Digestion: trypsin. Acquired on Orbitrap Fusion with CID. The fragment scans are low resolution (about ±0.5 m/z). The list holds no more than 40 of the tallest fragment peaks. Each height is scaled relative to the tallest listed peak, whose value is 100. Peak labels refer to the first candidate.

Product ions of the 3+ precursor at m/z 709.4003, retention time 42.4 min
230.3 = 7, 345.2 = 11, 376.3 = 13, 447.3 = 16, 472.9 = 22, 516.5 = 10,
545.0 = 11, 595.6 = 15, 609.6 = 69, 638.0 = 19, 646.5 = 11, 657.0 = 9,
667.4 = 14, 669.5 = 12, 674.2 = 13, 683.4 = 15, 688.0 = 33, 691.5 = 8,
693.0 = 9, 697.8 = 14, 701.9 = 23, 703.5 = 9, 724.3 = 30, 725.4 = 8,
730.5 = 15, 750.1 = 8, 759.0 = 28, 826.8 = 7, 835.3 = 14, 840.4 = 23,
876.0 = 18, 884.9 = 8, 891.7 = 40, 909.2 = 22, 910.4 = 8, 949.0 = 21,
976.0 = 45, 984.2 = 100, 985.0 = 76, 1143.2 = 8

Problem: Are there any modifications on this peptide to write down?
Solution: Yes, the following: a TMT 6/10/11-plex tag on the N-terminus, a TMT 6/10/11-plex tag on K3 and a TMT 6/10/11-plex tag on K14.

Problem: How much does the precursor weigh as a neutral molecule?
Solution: 2125.179 Da, calculated as (m/z − 1.00728) × 3.

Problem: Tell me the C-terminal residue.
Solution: K = lysine.

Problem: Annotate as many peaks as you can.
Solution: y1 = 376.3, y2 = 447.3, y4 = 667.4, y5 = 724.3, y7 = 909.2, y12++ = 835.3, y13++ = 891.7, b1 = 345.2, b4++ = 472.9, b5++ = 516.5, b6++ = 545.0, b7++ = 609.6, b8++ = 638.0, b9++ = 701.9, b10++ = 730.5, b11++ = 759.0, b12++ = 840.4, b13++ = 876.0, y12-NH3++ = 826.8, b9-H2O++ = 693.0, b11-H2O++ = 750.1, prec-H2O+++ = 703.5, y5 iso1 = 725.4, y7 iso1 = 910.4

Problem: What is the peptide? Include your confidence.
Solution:
- [TMT6plex]-DLK[TMT6plex]ESGEGQGGYAK[TMT6plex] (probable)